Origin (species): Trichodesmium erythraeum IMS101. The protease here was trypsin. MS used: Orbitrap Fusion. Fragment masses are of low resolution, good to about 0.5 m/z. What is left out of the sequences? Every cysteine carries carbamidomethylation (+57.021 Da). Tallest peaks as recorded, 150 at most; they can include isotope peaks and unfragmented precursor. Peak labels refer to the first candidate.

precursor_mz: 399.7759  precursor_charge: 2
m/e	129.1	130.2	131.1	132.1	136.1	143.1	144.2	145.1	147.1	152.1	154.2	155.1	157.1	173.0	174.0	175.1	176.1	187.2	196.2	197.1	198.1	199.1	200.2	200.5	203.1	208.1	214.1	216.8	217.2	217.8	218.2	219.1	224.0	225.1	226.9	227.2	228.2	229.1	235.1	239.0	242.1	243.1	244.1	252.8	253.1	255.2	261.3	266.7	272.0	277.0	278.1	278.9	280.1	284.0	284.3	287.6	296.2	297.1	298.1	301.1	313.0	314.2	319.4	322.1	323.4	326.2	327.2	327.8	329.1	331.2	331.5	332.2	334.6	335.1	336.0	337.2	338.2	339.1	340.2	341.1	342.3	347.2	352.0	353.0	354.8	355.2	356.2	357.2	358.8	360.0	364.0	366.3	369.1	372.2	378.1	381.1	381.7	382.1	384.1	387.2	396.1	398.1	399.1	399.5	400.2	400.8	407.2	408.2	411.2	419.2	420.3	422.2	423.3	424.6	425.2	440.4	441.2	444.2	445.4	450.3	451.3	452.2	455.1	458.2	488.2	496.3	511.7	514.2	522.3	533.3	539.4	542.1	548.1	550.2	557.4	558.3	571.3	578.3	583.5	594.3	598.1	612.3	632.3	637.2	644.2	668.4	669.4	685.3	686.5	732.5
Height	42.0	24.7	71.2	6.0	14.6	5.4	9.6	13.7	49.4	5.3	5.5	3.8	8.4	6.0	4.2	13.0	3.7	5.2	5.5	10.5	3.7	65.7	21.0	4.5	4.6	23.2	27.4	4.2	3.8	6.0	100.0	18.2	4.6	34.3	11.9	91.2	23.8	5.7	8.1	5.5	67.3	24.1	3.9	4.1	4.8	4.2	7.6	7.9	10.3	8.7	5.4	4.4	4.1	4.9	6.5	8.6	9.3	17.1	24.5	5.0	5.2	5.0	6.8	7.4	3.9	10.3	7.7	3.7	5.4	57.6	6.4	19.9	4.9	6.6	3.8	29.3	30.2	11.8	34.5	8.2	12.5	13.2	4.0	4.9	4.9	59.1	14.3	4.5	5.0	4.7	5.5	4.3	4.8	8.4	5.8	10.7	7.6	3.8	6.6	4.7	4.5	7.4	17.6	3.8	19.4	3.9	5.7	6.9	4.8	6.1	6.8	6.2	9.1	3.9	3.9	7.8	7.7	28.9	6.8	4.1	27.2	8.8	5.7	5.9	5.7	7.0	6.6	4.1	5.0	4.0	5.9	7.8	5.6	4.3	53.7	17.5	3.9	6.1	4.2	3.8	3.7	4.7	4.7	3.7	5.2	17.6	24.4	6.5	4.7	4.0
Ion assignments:
  147.1 y1+ +K
  218.2 y2+ +A
  331.2 y3+ +I
  444.2 y4+ +L
  557.4 y5+ +L
  242.1 b2+ +LQ
  355.2 b3+ +L
  129.1 y1-H2O+
  668.4 y6-NH3+
  225.1 b2-NH3+
  337.2 b3-H2O+
  338.2 b3-NH3+
  450.3 b4-H2O+
  451.3 b4-NH3+
  214.1 a2+
  356.2 b3+ isotope
  445.4 y4+ isotope
  452.2 b4-NH3+ isotope
  558.3 y5+ isotope
Possible sequences:
- LQLLIAK, secure, 99%
Mods: none
Precursor mass error: -0.3 ppm
Backbone bonds with an ion: 5 of 6
Protein: ROK domain containing protein (Tery_2875, Q110M6)
Position in protein: 276-282
Neutral mass: 797.537 Da